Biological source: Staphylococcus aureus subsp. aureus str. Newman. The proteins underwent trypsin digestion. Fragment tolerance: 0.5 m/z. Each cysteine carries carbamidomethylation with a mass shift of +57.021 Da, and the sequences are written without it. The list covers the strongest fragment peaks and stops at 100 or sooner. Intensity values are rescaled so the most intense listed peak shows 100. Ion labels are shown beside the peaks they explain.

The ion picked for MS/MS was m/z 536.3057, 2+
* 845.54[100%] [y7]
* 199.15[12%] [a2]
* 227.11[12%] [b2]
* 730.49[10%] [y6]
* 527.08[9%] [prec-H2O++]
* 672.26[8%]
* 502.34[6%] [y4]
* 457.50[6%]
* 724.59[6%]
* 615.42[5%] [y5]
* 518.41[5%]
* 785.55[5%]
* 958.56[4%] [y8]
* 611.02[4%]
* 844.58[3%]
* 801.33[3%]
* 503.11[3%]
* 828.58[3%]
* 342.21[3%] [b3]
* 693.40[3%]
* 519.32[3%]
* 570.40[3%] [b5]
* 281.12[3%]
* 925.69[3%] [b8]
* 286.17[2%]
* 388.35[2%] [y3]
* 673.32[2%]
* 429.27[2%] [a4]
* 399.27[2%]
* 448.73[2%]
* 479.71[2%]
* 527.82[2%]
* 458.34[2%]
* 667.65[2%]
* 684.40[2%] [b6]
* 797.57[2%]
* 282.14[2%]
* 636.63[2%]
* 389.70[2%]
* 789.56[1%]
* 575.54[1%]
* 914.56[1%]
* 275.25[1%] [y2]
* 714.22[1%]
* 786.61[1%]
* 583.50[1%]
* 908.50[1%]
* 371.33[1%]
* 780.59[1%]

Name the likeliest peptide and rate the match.
LIDDINLQK 0.99

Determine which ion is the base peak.
The ion y7 accounts for m/z 845.54: the last 7 residues (DDINLQK), charge 1+.

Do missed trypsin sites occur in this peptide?
No.

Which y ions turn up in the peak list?
y2, y3, y4, y5, y6, y7 and y8.